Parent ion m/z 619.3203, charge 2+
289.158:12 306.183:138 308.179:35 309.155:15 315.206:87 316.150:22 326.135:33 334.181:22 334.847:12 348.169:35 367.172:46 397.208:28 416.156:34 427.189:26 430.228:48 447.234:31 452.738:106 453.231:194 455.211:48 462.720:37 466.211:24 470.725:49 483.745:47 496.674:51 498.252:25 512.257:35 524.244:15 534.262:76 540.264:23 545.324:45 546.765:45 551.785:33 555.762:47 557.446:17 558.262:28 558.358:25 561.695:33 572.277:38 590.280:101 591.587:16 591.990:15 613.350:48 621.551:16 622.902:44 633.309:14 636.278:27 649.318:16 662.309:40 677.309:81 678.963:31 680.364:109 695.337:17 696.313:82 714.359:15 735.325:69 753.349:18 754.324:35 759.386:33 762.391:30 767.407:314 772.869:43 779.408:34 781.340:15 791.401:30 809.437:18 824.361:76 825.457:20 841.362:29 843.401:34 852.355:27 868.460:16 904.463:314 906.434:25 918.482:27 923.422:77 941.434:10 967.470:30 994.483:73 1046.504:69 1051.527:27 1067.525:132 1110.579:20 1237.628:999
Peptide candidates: {"(cam)-IYHSHIDAPK": "likely, 80%", "another sequence or form": "unlikely, 20%"}
Observed mass: 1236.626 Da
Peak identities:
| m/z | ion |
|---|---|
| 306.18 | a2 |
| 315.21 | y3 |
| 334.18 | b2 |
| 348.17 | b5++ |
| 397.21 | internal IDAP |
| 430.23 | y4 |
| 452.74 | y8++ |
| 453.23 | b3-H2O |
| 534.26 | y9++ |
| 540.26 | b4-H2O |
| 558.26 | b4 |
| 677.31 | b5-H2O |
| 680.36 | y6 |
| 695.34 | b5 |
| 767.41 | y7 |
| 904.46 | y8 |
| 923.42 | b7 |
| 994.48 | b8 |
| 1067.53 | y9 |
| 1237.63 | parent |

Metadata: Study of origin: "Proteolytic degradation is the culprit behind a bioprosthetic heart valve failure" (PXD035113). Taxonomy: Homo sapiens. Enzyme: trypsin. Acquisition instrument: maXis.